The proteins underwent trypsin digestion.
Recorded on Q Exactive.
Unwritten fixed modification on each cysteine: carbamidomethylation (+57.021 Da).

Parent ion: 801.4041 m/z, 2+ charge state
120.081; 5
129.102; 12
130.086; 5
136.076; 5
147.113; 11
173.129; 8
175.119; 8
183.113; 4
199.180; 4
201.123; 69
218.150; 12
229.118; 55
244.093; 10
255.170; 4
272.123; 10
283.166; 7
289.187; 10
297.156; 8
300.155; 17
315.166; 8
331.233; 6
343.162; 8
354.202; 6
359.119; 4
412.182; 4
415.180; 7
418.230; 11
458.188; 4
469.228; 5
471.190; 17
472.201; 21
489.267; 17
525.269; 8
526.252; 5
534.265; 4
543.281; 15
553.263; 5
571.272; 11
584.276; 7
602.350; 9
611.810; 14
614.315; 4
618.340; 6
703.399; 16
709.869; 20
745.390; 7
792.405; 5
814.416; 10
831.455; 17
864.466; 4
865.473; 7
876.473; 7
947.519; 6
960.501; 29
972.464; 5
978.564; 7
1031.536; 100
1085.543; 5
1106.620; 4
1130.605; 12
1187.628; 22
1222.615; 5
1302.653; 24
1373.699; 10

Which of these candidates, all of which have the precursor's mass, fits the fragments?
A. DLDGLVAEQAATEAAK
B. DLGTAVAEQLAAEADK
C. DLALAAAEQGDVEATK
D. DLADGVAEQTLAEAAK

D - DLADGVAEQTLAEAAK.

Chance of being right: 99%
Peak annotations: {"y1-H2O": 129.10, "y1-NH3": 130.09, "y1": 147.11, "a2": 201.12, "y2": 218.15, "b2": 229.12, "internal ADG": 244.09, "internal DGV": 272.12, "y3": 289.19, "b3": 300.16, "internal ADGV": 343.16, "b4": 415.18, "y4": 418.23, "b5": 472.20, "y5": 489.27, "a6": 543.28, "b6-H2O": 553.26, "b6": 571.27, "y6": 602.35, "y7": 703.40, "p-H2O(2+)": 792.41, "y8": 831.46, "y9": 960.50, "y10": 1031.54, "y11": 1130.61, "y12": 1187.63, "y13": 1302.65, "y14": 1373.70}